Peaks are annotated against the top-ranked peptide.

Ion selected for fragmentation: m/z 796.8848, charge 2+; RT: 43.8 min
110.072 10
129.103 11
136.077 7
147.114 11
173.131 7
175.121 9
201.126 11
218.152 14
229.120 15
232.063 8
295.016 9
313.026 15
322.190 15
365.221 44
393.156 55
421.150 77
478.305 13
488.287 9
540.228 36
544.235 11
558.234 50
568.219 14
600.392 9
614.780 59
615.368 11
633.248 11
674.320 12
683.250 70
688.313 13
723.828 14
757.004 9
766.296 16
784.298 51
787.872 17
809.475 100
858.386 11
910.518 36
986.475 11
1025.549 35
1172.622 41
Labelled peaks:
y1 147.114
y2 218.152
y3 365.221
y4 478.305
y5 615.368
y7 809.475
y8 910.518
y9 1025.549
y10 1172.622
b4 421.150
b5 568.219
b6 683.250
b7 784.298
b10^2 558.234
b11^2 614.780
b12^2 688.313
b13^2 723.828
y1-18 129.103
y2-17 201.126
a4 393.156
a5 540.228
parent-18^2 787.872
Imm-H 110.072
Suggested sequence: (pyro)-QDGHFDTPPHLFAK, 0.99
PTMs: cyclisation to pyroglutamate on the N-terminus
Species: Homo sapiens
Neutral mass: 1591.755 Da

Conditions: This sample is of Homo sapiens origin. Protease: trypsin. Fragmentation method: HCD.